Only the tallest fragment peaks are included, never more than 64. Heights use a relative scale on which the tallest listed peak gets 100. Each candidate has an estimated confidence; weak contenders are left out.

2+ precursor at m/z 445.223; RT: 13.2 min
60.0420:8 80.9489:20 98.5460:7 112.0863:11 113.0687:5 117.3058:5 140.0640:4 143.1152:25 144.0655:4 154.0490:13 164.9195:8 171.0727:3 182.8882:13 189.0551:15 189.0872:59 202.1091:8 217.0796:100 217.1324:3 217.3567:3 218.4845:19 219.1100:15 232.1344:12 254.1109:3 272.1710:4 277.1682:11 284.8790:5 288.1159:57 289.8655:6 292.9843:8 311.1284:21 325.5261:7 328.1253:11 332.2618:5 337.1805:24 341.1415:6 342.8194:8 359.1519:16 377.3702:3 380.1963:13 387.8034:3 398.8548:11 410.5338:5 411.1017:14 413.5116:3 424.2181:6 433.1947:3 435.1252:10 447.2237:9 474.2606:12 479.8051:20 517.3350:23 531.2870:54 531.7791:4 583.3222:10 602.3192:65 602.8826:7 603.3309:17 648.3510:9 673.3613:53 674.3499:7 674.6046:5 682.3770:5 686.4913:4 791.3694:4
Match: SEAAGIEGR (high)
Mods: none | Elemental formula: C35H60N12O15 | Bond coverage: 5 of 8 | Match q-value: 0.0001 | Neutral mass: 888.431 Da
Peak annotations:
60.0420 8 n/a
80.9489 20 n/a
98.5460 7 n/a
112.0863 11 immonium R-NH3
113.0687 5 n/a
117.3058 5 n/a
140.0640 4 n/a
143.1152 25 n/a
144.0655 4 n/a
154.0490 13 n/a
164.9195 8 n/a
171.0727 3 n/a
182.8882 13 n/a
189.0551 15 n/a
189.0872 59 a2+
202.1091 8 n/a
217.0796 100 b2+
217.1324 3 n/a
217.3567 3 n/a
218.4845 19 n/a
219.1100 15 n/a
232.1344 12 y2+
254.1109 3 n/a
272.1710 4 n/a
277.1682 11 n/a
284.8790 5 n/a
288.1159 57 b3+
289.8655 6 n/a
292.9843 8 n/a
311.1284 21 n/a
325.5261 7 n/a
328.1253 11 n/a
332.2618 5 n/a
337.1805 24 y7++
341.1415 6 b4-H2O+
342.8194 8 n/a
359.1519 16 b4+
377.3702 3 n/a
380.1963 13 n/a
387.8034 3 n/a
398.8548 11 n/a
410.5338 5 n/a
411.1017 14 n/a
413.5116 3 n/a
424.2181 6 n/a
433.1947 3 n/a
435.1252 10 n/a
447.2237 9 n/a
474.2606 12 y4+
479.8051 20 n/a
517.3350 23 n/a
531.2870 54 y5+
531.7791 4 n/a
583.3222 10 n/a
602.3192 65 y6+
602.8826 7 n/a
603.3309 17 n/a
648.3510 9 n/a
673.3613 53 y7+
674.3499 7 n/a
674.6046 5 n/a
682.3770 5 n/a
686.4913 4 n/a
791.3694 4 n/a

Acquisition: Taxonomy: Haloferax mediterranei ATCC 33500. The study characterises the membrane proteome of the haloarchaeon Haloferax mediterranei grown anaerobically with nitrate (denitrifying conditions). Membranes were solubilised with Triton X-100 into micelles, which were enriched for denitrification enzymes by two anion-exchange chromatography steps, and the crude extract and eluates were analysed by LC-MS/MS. Recorded for this sample: strain: R-4 (ATCC 33500); material: membrane fraction (detergent micelles); genotype: wild type; treatment: anaerobic with 50 mM nitrate (denitrifying); time: 6 days anaerobic incubation; medium: 20% salt water with 0.5% yeast extract; extract: Triton X-100 solubilised membrane proteins; method: reversed-phase peptide LC, positive ESI QTOF, Auto MS/MS. The protease used was trypsin. These are CID spectra.